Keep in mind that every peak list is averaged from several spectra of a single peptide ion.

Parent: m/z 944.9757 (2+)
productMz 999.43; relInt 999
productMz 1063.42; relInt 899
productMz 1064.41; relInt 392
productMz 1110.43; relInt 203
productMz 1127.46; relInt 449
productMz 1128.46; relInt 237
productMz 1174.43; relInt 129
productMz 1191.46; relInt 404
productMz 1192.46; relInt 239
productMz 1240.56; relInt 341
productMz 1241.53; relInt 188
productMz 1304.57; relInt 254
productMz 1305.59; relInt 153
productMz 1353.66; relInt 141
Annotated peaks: y9 1063.42, y10 1191.46, y9 M+1 1064.41, y11 1304.57, y10 M+1 1192.46, y11 M+1 1305.59, y10-NH3 1174.43
Candidate: MIVQLIQPVAC[Carbamidomethyl]EQGM[Oxidation]R (low, 60%)

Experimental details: The origin of the sample is Zea mays. Fragmentation method: HCD. Fragments were measured at unit resolution, so match them within 0.5 m/z.